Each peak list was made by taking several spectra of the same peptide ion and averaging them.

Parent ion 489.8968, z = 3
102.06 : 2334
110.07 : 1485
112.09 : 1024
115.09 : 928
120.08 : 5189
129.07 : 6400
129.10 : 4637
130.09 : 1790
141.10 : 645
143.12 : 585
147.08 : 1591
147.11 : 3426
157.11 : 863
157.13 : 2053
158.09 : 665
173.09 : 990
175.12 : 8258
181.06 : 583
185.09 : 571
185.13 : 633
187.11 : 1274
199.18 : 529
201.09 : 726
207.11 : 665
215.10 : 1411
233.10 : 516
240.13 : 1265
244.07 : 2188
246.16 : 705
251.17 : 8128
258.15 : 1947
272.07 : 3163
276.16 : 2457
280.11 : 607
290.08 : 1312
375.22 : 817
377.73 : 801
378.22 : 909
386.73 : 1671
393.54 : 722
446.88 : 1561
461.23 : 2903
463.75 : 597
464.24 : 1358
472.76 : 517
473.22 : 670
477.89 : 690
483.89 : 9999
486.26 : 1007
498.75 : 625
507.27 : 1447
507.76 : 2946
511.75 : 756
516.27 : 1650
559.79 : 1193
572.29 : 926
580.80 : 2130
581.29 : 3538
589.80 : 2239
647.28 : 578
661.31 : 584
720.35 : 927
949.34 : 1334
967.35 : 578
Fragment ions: a(1) 102.06; imm(R-NH3) 112.09; imm(F) 120.08; y(1)-H2O 157.11; y(1)-NH3 158.09; y(1) 175.12; y(4)++ 251.17; b(2)-H2O 272.07; b(2) 290.08; y(6)-H2O++ 377.73; y(6)-NH3++ 378.22; y(6)++ 386.73; y(10)+++ 393.54; y(11)+++ 446.88; y(8)-H2O++ 463.75; y(8)-NH3++ 464.24; y(8)++ 472.76; p-H2O+++ 483.89; y(9)-H2O++ 507.27; y(9)-NH3++ 507.76; y(9)++ 516.27; y(10)-H2O++ 580.80; y(10)-NH3++ 581.29; y(10)++ 589.80; b(11)++ 647.28; y(11)-NH3++ 661.31; b(8)-H2O 949.34; b(8) 967.35
Leading candidate: EC[Carbamidomethyl]FSGDRDAVRR
Probability correct: 0.99
Next best: none
Formula: C58H94N22O21S; Calculated mass: 1466.6685 Da; Matched intensity: 56%

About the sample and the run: Source species: Escherichia coli. Fragmentation type: HCD.